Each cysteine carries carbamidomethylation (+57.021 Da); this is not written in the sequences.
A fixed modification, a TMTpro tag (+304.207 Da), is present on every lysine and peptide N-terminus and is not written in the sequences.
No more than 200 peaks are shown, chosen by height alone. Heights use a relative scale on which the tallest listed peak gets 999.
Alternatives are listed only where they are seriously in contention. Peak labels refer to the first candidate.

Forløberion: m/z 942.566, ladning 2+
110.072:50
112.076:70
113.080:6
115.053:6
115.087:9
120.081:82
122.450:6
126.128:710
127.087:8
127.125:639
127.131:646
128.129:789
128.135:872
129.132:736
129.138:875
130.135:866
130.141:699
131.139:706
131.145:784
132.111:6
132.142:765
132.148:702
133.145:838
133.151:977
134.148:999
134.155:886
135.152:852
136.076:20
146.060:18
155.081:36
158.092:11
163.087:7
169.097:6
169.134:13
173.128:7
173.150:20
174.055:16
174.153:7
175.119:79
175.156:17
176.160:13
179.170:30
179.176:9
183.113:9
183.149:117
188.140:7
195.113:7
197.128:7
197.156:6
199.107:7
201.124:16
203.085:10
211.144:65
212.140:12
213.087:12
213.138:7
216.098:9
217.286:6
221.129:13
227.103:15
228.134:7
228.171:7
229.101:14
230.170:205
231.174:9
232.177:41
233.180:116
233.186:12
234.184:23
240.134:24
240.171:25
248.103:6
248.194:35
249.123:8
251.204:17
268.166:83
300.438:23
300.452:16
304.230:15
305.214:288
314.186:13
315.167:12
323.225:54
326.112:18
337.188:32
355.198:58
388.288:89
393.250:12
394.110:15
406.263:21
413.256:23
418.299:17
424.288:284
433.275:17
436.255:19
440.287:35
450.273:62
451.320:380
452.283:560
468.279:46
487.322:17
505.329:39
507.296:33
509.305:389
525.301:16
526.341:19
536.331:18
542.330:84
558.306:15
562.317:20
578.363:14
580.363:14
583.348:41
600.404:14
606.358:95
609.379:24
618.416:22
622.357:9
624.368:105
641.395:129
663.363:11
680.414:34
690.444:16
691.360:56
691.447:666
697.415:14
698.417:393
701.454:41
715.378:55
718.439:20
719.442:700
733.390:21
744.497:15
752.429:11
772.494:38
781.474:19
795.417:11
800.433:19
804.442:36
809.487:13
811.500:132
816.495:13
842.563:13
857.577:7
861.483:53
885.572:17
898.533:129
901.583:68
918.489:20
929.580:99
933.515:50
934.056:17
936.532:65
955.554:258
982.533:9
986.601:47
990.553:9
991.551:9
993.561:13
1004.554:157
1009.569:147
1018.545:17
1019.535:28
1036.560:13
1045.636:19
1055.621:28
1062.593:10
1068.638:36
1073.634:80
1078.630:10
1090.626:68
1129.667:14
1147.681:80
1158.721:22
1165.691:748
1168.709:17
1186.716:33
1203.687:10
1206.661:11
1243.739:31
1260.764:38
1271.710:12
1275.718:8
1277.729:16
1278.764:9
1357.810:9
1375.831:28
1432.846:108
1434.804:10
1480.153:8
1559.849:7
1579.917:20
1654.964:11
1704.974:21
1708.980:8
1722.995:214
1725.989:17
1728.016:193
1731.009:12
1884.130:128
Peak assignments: y1 (451.320); y2 (641.395); y3 (698.417); y4 (811.500); y5 (898.533); y6 (955.554); y7 (1068.638); y8 (1165.691); y8++ (583.348); y10 (1375.831); y11 (1432.846); b1 (452.283); b2 (509.305); b3 (606.358); b4 (719.442); b5 (816.495); b6 (929.580); b7 (986.601); b8 (1073.634); b9 (1186.716); b10 (1243.739); y2-NH3 (624.368); y8-H2O (1147.681); y9-H2O (1260.764); y10-H2O (1357.810); b8-H2O (1055.621); b9-H2O (1168.709); a1 (424.288); a3 (578.363); a4 (691.447); a6 (901.583); a8 (1045.636); a9 (1158.721); parent-NH3++ (934.056); parent (1884.130); internal GP-CO (127.087); internal GP (155.081); internal SL-CO (173.128); internal SL-H2O (183.113); internal PI-CO (183.149); internal SL (201.124); internal PI (211.144); internal GW[+3.9949] (248.103); internal GPI (268.166); internal GSLG (315.167); internal PLGS (355.198); internal PLGSL (468.279); internal PLGSLG (525.301); imm(F) (120.081); intact tag (305.214); reporter ion (126.128); reporter ion (127.125); reporter ion (127.131); reporter ion (128.129); reporter ion (128.135); reporter ion (129.132); reporter ion (129.138); reporter ion (130.135); reporter ion (130.141); reporter ion (131.139); reporter ion (131.145); reporter ion (132.142); reporter ion (132.148); reporter ion (133.145); reporter ion (133.151); reporter ion (134.148); reporter ion (134.155); reporter ion (135.152)
Likeliest peptide: FGPIPLGSLGW[+3.9949]K - 0.90
Modifications: oxidation to kynurenine on W11 | Formula: C78[13C]14H144N16[15N]4O21 | Cleavages seen: 11 of 11 | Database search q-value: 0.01 | Neutral mass: 1883.117 Da | Order not fixed by the main ion series: none

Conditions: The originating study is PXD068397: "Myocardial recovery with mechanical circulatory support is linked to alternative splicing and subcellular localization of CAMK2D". Organism(s): Homo sapiens. The enzyme used for digestion was trypsin. The instrument in this experiment was Q Exactive HF-X. Where isotope peaks gave a fragment's charge, it was converted to its singly charged m/z.